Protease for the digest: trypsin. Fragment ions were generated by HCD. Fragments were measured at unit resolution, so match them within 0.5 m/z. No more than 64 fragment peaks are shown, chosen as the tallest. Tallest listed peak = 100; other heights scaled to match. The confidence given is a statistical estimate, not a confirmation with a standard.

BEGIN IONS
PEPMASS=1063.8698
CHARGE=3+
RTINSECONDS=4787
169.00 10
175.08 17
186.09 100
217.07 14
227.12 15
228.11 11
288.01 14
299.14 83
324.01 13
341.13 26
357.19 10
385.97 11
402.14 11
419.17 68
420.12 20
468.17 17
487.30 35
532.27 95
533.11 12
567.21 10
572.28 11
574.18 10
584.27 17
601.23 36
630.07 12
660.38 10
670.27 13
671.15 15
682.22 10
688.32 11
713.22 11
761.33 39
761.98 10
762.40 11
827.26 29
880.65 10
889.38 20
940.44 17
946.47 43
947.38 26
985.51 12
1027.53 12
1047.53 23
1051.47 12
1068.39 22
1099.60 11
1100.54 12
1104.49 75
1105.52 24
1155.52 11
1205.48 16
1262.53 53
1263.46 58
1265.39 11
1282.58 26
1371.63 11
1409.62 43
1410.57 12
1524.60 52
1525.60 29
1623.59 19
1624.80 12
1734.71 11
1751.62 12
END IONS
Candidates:
#1 ANLLSPFGK[+57.0215]NPELQVDFGTGTGQGGDIPFR 60%
#2 ANLLSPFGKNPE[+57.0215]LQVDFGTGTGQGGDIPFR 5%
The fragments leave the site open.
Explained peaks, taking the likeliest candidate:
186.09,b2
532.27,y4
299.14,b3
1104.49,y11
419.17,y3
1262.53,y13
1524.60,y15
1409.62,y14
946.47,y9
761.33,y7
1525.60,y15 isotope
947.38,y9 isotope
1105.52,y11 isotope
1047.53,y10
420.12,y3 isotope
889.38,y8
1623.59,y16
175.08,y1
1205.48,y12
985.51,b9
533.11,y4 isotope
1410.57,y14 isotope
1099.60,b10
1734.71,y17-NH3
402.14,y3-NH3
169.00,b2-NH3